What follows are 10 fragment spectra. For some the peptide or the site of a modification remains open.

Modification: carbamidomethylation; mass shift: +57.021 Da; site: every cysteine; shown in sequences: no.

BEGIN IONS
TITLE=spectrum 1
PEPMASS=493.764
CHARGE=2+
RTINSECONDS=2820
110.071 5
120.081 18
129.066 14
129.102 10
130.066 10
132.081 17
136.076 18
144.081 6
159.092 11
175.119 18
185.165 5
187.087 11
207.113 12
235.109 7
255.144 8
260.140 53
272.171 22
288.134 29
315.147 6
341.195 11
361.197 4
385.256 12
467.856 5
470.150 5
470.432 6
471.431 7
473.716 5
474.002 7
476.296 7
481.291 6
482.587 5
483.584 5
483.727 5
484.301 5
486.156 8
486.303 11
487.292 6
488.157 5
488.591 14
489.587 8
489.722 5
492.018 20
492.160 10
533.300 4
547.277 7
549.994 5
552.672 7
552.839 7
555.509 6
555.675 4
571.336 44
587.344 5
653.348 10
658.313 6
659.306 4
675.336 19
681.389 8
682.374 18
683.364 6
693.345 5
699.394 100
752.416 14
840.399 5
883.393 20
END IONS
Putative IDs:
#1 TWQWLPR (prob. 0.99)
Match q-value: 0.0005
Identified fragments: 699.394 = y5 | 260.140 = a2 | 571.336 = y4 | 288.134 = b2 | 272.171 = y2 | 682.374 = y5-NH3 | 175.119 = y1 | 385.256 = y3 | 159.092 = immonium W | 255.144 = y2-NH3 | 315.147 = internal WQ

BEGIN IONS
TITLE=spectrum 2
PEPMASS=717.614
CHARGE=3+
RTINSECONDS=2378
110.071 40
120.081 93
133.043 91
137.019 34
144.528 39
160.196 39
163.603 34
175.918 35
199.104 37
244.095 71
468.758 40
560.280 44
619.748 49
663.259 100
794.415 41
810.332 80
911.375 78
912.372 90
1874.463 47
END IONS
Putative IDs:
#1 DGAFCCAICGQTFDDEER (prob. 0.60)
Identified fragments: 663.259 = y5 | 120.081 = immonium F | 133.043 = immonium C(cam) | 810.332 = y6 | 911.375 = y7 | 244.095 = b3 | 619.748 = y10-H2O 2+

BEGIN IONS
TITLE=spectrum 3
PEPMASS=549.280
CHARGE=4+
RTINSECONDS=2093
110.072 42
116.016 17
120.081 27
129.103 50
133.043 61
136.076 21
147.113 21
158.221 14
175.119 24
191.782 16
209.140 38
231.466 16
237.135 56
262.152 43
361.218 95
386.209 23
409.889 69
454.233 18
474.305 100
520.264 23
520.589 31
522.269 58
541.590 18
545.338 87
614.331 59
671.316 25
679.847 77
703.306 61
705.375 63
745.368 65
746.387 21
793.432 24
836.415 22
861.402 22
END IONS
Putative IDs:
#1 HVEESVKPHLAMMCALVSR (prob. 0.99)
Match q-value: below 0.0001
Identified fragments: 474.305 = y4 | 361.218 = y3 | 545.338 = y5 | 679.847 = b12 2+ | 409.889 = b11 3+ | 745.368 = b13 2+ | 705.375 = y6 | 133.043 = immonium C(cam) | 614.331 = b11 2+ | 522.269 = b9 2+ | 237.135 = b2 | 262.152 = y2 | 110.072 = immonium H | 209.140 = a2 | 175.119 = y1 | 386.209 = b10 3+ | 836.415 = y7

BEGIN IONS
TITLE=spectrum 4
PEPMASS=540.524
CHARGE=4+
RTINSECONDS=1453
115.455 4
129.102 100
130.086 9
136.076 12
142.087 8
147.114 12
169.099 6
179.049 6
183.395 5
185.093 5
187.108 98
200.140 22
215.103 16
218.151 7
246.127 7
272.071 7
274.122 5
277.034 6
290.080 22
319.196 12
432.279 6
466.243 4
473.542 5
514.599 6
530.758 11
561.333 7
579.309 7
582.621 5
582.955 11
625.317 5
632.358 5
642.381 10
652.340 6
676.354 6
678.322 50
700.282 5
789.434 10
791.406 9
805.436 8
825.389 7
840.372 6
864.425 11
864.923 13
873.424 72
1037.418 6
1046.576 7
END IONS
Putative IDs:
#1 DVAKPSEEEQKELDEITAK (prob. 0.99)
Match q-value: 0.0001
Identified fragments: 129.102 = y1-H2O | 187.108 = a2 | 873.424 = y15 2+ | 200.140 = y2-H2O | 215.103 = b2 | 864.923 = y15-NH3 2+ | 147.114 = y1 | 319.196 = y3 | 864.425 = y15-H2O 2+ | 789.434 = y7 | 130.086 = y1-NH3 | 218.151 = y2 | 1046.576 = y9 | 579.309 = y10-NH3 2+ | 561.333 = y5 | 652.340 = y11 2+ | 432.279 = y4 | 676.354 = y6 | 185.093 = internal PS | 582.621 = y15 3+ | 625.317 = y16 3+ | 700.282 = internal PSEEEQ

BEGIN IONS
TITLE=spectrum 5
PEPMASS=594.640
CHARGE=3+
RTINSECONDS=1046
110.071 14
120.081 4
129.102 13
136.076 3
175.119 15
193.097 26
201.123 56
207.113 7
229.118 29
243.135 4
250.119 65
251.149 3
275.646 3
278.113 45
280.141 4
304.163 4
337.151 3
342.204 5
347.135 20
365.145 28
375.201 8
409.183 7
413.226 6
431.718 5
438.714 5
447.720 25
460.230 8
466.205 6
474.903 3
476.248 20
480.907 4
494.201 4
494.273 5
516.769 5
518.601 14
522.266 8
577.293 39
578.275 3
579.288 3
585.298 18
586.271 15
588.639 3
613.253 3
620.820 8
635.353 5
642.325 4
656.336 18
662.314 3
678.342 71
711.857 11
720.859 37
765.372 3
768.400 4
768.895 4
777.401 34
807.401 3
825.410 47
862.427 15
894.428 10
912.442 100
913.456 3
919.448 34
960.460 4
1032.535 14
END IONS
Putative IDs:
#1 DLIEAAHLGPGGTHHTR (prob. 0.99)
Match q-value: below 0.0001
Identified fragments: 201.123 = a2 | 720.859 = y14 2+ | 919.448 = y9 | 777.401 = y15 2+ | 229.118 = b2 | 585.298 = y11 2+ | 656.336 = y13 2+ | 862.427 = y8 | 175.119 = y1 | 110.071 = immonium H | 1032.535 = y10 | 518.601 = y15 3+ | 711.857 = y14-H2O 2+ | 460.230 = y9 2+ | 620.820 = y12 2+ | 409.183 = internal EAAH | 413.226 = y3 | 516.769 = y10 2+ | 342.204 = b3 | 431.718 = y8 2+ | 280.141 = internal AAH | 768.895 = y15-NH3 2+ | 480.907 = y14 3+ | 768.400 = y15-H2O 2+ | 765.372 = y7 | 275.646 = y4 2+ | 588.639 = precursor-H2O 3+

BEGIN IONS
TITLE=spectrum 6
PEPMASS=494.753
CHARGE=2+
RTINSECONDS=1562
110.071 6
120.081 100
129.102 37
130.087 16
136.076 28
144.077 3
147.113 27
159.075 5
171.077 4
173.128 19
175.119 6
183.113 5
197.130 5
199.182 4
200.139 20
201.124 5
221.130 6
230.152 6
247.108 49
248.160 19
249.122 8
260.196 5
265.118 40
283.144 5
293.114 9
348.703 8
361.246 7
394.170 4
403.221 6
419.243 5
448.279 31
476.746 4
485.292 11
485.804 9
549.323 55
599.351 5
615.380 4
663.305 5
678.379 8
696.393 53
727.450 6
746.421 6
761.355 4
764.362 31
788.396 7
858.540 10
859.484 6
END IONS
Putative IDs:
#1 EYFTSLTK (prob. 0.99)
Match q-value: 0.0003
Identified fragments: 120.081 = immonium F | 549.323 = y5 | 696.393 = y6 | 265.118 = a2 | 129.102 = y1-H2O | 448.279 = y4 | 136.076 = immonium Y | 147.113 = y1 | 248.160 = y2 | 173.128 = internal SL-CO | 130.087 = y1-NH3 | 293.114 = b2 | 678.379 = y6-H2O | 249.122 = internal FT | 348.703 = y6 2+ | 361.246 = y3 | 230.152 = y2-H2O | 403.221 = internal TSLT | 221.130 = internal FT-CO | 201.124 = internal SL | 183.113 = internal SL-H2O

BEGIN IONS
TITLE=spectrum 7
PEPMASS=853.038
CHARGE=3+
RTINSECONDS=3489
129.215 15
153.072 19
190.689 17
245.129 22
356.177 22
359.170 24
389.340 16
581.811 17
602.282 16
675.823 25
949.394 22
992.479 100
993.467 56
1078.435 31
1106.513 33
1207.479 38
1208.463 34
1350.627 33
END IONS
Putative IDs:
#1 AHFFADMEEEPFNPDYVEVDR (prob. 0.90)
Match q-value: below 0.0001
Identified fragments: 992.479 = y8 | 1207.479 = b10 | 1350.627 = y11 | 1106.513 = y9 | 1078.435 = b9 | 675.823 = y11 2+ | 949.394 = b8 | 356.177 = b3 | 245.129 = internal PF

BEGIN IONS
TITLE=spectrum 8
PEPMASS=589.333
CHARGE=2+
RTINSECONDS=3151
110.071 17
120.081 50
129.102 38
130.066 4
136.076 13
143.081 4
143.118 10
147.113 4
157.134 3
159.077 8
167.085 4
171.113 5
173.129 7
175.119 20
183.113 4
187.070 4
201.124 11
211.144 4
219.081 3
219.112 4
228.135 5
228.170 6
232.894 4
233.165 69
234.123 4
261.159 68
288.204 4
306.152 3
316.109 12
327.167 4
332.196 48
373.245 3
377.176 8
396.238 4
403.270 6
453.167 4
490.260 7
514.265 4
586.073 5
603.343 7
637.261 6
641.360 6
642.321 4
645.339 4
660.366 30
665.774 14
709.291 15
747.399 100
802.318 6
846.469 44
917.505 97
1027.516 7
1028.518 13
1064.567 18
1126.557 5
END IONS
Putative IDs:
#1 IFAVSGLISDR (prob. 0.99)
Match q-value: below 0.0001
Identified fragments: 747.399 = y7 | 917.505 = y9 | 233.165 = a2 | 261.159 = b2 | 120.081 = immonium F | 332.196 = b3 | 846.469 = y8 | 660.366 = y6 | 175.119 = y1 | 1064.567 = y10 | 201.124 = internal IS | 143.118 = internal AV-CO | 377.176 = y3 | 173.129 = internal IS-CO | 603.343 = y5 | 490.260 = y4 | 171.113 = internal AV | 219.112 = internal FA | 183.113 = internal IS-H2O

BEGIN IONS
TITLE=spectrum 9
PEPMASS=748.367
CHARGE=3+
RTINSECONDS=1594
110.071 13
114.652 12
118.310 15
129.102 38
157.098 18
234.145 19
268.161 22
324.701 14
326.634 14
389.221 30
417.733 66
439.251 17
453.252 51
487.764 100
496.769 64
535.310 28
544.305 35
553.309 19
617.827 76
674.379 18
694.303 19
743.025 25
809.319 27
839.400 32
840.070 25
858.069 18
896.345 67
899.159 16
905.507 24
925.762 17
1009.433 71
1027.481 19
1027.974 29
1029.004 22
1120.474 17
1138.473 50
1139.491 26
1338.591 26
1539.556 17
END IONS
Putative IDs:
#1 RQLHLEGASLELSDDDTESK (prob. 0.99)
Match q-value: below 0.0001
Identified fragments: 487.764 = b9-H2O 2+ | 617.827 = b11 2+ | 1009.433 = y9 | 896.345 = y8 | 417.733 = b7 2+ | 496.769 = b9 2+ | 453.252 = b8 2+ | 1138.473 = y10 | 129.102 = y1-H2O | 544.305 = b10-H2O 2+ | 389.221 = b6 2+ | 535.310 = b4 | 809.319 = y7 | 1338.591 = y12 | 905.507 = b8 | 268.161 = b4 2+ | 553.309 = b10 2+ | 234.145 = y2 | 674.379 = b12 2+ | 1120.474 = y10-H2O | 324.701 = b5 2+ | 110.071 = immonium H

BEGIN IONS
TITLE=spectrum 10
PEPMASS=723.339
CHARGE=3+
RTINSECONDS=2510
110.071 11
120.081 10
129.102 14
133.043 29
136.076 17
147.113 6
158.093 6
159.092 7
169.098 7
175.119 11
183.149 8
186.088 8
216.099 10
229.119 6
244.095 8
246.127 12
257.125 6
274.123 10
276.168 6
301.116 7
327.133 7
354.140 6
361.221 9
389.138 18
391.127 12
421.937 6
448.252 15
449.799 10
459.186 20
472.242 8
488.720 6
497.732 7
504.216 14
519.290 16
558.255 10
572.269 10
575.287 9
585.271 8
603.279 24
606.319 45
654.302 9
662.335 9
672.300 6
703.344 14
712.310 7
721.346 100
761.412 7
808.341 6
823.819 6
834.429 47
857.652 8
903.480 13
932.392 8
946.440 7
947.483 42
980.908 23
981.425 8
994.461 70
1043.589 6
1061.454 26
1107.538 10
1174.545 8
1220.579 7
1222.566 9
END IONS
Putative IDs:
#1 MGSDLVSQQDICIDSASSVR (prob. 0.99)
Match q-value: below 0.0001
Identified fragments: 721.346 = y7 | 994.461 = y9 | 834.429 = y8 | 606.319 = y6 | 133.043 = immonium C(cam) | 1061.454 = b10 | 603.279 = b6 | 459.186 = internal SQQD | 519.290 = y5 | 448.252 = y4 | 504.216 = b5 | 703.344 = y7-H2O | 391.127 = b4 | 246.127 = internal IC-CO | 175.119 = y1 | 216.099 = internal SQ | 274.123 = internal IC | 1107.538 = y10 | 361.221 = y3 | 575.287 = a6 | 1222.566 = y11 | 1174.545 = b11 | 585.271 = b6-H2O | 946.440 = b9 | 497.732 = y9 2+ | 488.720 = y9-H2O 2+ | 257.125 = internal QQ | 229.119 = internal DL | 158.093 = y1-NH3 | 672.300 = b7-H2O

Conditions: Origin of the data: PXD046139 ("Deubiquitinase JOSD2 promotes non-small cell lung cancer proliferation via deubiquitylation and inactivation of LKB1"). The sample originates from Homo sapiens. The study asks how the deubiquitinase JOSD2 promotes non-small cell lung cancer growth, and it identifies LKB1 as a substrate whose kinase activity JOSD2 suppresses. Conditions of this sample: material: cell lysate affinity pull-down. The digestion used trypsin. Spectra were acquired by HCD fragmentation; the instrument was Q Exactive Plus.